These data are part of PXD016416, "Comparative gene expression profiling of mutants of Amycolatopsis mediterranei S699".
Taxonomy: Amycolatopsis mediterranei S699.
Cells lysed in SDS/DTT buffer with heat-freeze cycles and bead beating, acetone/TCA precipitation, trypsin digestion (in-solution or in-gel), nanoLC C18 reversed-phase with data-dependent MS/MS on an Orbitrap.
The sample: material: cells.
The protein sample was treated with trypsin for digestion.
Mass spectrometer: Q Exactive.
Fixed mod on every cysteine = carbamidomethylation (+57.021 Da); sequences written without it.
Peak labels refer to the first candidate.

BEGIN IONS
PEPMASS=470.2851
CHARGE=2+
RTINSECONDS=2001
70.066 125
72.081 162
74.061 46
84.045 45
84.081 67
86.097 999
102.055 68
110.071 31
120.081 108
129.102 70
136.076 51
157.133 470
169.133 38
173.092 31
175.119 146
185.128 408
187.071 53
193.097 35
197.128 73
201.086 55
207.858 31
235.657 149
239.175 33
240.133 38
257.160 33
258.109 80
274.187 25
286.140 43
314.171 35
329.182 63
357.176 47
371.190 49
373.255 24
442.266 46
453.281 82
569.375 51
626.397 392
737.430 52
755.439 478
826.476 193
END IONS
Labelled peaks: 175.119: y1, 274.187: y2, 373.255: y3, 235.657: y4++, 569.375: y5, 626.397: y6, 755.439: y7, 826.476: y8, 185.128: b2, 314.171: b3, 371.190: b4, 257.160: y2-NH3, 453.281: y4-NH3, 737.430: y7-H2O, 157.133: a2, 169.133: internal VP-CO, 173.092: internal AE-CO, 187.071: internal EG, 197.128: internal VP, 201.086: internal AE, 258.109: internal AEG, 286.140: internal EGV, 357.176: internal AEGV, 70.066: immonium P, 72.081: immonium V, 84.045: immonium E-H2O, 86.097: immonium L/I, 102.055: immonium E
Best hit: LAEGVPVVR
ID confidence: 99%
Not ruled out: none
Calculated mass: 938.5549 Da; Explained intensity: 88%; Bond coverage: 8 of 8; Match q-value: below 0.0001; Protein's organism: Amycolatopsis mediterranei; Order not shown by the fragments: none